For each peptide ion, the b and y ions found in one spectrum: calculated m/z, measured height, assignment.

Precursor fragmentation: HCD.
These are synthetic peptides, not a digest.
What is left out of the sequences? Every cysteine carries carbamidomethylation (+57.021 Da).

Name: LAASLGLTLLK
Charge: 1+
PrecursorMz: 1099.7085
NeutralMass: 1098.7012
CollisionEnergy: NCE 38
mz: [147.113,185.128,256.166,260.197,343.198,373.281,456.282,474.329,513.303,587.413,626.387,644.434,727.435]
I: [60,100,49,96,64,35,39,71,48,16,17,36,25]
ann: ["y1","b2","b3","y2","b4","y3","b5","y4","b6","y5","b7","y6","b8"]

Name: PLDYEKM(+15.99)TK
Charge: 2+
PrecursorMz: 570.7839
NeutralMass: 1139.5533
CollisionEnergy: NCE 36
mz: [147.113,211.144,248.160,326.171,395.196,408.202,465.715,489.234,522.258,523.291,618.277,652.333,746.372,815.397,930.424,1043.508]
I: [33,65,15,82,53,13,22,5,23,40,9,27,5,42,100,38]
ann: ["y1","b2","y2","b3","y3","y6 2+","y7 2+","b4","y8 2+","y4","b5","y5","b6","y6","y7","y8"]

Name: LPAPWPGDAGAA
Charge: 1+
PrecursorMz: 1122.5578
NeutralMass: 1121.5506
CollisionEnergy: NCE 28
mz: [211.144,379.234,558.252,565.313,719.388,744.331,834.414,841.384,905.452,912.421,962.473,1009.474,1033.510]
I: [2,4,100,18,4,7,13,44,7,16,4,20,8]
ann: ["b2","b4","y7","b5","b7","y8","b8","y9","b9","y10","b10","y11","b11"]